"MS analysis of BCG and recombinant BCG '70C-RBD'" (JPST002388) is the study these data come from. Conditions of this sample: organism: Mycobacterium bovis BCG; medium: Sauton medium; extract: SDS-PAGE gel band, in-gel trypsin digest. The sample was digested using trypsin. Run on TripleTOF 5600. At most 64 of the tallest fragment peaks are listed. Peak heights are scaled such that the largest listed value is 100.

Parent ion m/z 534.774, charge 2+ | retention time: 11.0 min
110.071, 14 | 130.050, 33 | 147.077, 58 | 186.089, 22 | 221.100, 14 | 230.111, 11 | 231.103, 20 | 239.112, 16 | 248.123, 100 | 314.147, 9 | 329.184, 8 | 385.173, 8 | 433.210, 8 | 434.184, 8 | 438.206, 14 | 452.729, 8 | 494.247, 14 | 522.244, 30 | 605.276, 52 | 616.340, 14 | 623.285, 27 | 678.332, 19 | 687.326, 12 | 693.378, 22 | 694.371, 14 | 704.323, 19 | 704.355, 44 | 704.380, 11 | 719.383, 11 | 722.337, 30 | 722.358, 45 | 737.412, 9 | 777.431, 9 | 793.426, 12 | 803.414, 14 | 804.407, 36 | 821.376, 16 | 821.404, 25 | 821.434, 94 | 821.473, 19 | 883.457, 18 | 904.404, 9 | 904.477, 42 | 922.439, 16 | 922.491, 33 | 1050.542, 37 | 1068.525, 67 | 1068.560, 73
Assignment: ANAQHTVVTQ [almost certain, 99%]
Theoretical neutral mass: 1067.5360 Da
Peak identities: 110.071 immonium H; 130.050 y1-NH3; 147.077 y1; 186.089 b2; 230.111 y2-H2O; 231.103 y2-NH3; 239.112 b3-H2O; 248.123 y2; 314.147 int. NAQ; 329.184 y3-H2O; 385.173 b4; 438.206 int. AQHT; 452.729 b9-H2O++; 494.247 a5; 522.244 b5; 605.276 b6-H2O; 623.285 b6; 694.371 a7; 704.355 b7-H2O; 722.358 b7; 793.426 a8; 803.414 b8-H2O; 804.407 b8-NH3; 821.434 b8; 883.457 y8; 904.477 b9-H2O; 922.491 b9; 1068.560 prec